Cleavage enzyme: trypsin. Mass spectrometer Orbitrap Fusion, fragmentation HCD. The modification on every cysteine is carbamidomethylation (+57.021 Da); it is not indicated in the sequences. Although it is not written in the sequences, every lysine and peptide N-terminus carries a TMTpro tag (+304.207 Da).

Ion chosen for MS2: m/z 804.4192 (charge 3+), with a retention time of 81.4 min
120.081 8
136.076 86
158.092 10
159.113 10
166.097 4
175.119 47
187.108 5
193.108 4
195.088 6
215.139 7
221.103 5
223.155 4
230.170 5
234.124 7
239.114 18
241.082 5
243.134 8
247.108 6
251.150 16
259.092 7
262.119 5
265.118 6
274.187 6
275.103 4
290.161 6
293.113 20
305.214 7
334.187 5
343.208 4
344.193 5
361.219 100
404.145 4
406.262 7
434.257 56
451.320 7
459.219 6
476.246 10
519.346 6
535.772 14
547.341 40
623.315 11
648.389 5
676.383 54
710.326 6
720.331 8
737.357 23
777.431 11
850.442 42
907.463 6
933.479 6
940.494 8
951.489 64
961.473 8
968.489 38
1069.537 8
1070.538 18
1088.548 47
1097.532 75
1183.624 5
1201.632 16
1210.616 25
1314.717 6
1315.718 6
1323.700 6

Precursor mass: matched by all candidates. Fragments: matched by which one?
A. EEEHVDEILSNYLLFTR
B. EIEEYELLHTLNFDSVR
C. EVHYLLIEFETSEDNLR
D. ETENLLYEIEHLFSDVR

B, namely EIEEYELLHTLNFDSVR. Matching the b and y ions to the spectrum gives 2 for A, 19 for B, 2 for C and 7 for D.

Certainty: 99%
Peaks accounted for:
- immonium F, 120.081
- immonium Y, 136.076
- y1-NH3, 158.092
- int. SV-CO, 159.113
- y1, 175.119
- int. SV, 187.108
- int. TL, 215.139
- int. HT-H2O, 221.103
- int. LH-CO, 223.155
- int. NF-CO, 234.124
- int. HT, 239.114
- int. EE-H2O, 241.082
- int. IE, 243.134
- int. LH, 251.150
- int. EE, 259.092
- int. NF, 262.119
- int. EY-CO, 265.118
- y2, 274.187
- int. EY-H2O, 275.103
- int. EY, 293.113
- whole tag, 305.214
- y3-H2O, 343.208
- y3-NH3, 344.193
- y3, 361.219
- a1, 406.262
- b1, 434.257
- y4-NH3, 459.219
- y4, 476.246
- a2, 519.346
- y9-H2O(2+), 535.772
- b2, 547.341
- y5, 623.315
- a3, 648.389
- b3, 676.383
- y6-NH3, 720.331
- y6, 737.357
- y7, 850.442
- y8-H2O, 933.479
- a5, 940.494
- y8, 951.489
- b5, 968.489
- b15(2+), 1069.537
- y9-H2O, 1070.538
- y9, 1088.548
- b6, 1097.532
- y10-H2O, 1183.624
- y10, 1201.632
- b7, 1210.616
- y11, 1314.717
- y11 iso1, 1315.718
- b8, 1323.700